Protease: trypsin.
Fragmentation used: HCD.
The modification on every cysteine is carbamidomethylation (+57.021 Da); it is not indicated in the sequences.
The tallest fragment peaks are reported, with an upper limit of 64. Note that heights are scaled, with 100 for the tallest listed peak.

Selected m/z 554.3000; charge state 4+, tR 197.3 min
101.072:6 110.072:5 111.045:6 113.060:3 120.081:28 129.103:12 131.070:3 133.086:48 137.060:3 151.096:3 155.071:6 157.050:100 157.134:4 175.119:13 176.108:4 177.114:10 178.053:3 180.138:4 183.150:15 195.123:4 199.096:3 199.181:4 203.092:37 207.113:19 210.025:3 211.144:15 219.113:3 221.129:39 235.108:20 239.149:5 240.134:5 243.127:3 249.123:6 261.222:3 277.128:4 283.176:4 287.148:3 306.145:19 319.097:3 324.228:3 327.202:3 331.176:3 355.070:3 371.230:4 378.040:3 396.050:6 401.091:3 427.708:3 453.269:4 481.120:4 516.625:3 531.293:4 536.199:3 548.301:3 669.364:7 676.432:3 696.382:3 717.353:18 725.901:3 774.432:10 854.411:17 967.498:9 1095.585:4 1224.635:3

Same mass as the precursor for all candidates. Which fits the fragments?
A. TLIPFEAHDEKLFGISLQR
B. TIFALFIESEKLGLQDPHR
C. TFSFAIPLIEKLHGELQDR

The peptide is TFSFAIPLIEKLHGELQDR (C). Ion matches (b and y): 1 for A, 1 for B and 14 for C.

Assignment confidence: 0.90
Matched peaks:
101.072 → imm(Q)
110.072 → imm(H)
120.081 → imm(F)
175.119 → y1
221.129 → a2
249.123 → b2
306.145 → int SFA
324.228 → int IPL
371.230 → int IEK
427.708 → y7(2+)
453.269 → int PLIE
516.625 → y13(3+)
531.293 → y4
548.301 → y9(2+)
669.364 → y11(2+)
717.353 → y6
725.901 → y12(2+)
774.432 → y13(2+)
854.411 → y7
967.498 → y8
1095.585 → y9
1224.635 → y10